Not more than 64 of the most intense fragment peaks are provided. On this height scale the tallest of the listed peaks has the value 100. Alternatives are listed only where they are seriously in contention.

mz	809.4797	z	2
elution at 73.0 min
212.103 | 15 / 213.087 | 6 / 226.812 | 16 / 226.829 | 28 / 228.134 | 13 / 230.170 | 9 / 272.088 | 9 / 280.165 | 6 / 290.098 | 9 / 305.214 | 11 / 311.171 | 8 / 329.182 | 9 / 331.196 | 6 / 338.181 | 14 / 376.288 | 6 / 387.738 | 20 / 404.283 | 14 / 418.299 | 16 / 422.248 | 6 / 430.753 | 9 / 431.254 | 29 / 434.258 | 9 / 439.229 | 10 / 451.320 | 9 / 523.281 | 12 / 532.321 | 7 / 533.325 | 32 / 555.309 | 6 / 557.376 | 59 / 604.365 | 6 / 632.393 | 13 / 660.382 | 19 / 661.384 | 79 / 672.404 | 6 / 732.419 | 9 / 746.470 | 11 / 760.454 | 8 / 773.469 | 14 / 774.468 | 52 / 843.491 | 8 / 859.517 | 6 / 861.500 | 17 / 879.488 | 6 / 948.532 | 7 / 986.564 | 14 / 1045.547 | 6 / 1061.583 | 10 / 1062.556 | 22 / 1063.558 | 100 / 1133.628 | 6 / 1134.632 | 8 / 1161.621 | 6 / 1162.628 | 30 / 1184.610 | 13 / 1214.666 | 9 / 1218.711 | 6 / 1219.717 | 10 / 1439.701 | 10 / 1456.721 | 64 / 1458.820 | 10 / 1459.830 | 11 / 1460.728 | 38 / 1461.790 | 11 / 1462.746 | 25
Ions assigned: tag ion at 305.214, a1 at 376.288, b1 at 404.283, y5 at 557.376, b3 at 632.393, y6 at 672.404, b4 at 760.454, b5 at 859.517, y9 at 986.564, b7 at 1061.583, y11 at 1214.666
Interpretation: [TMTpro]-VLDQVSN[Deamidated]GVLIR (prob. 65%)
Precursor neutral mass: 1616.945 Da

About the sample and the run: The digestion used trypsin. Acquisition was done on Orbitrap Fusion Lumos.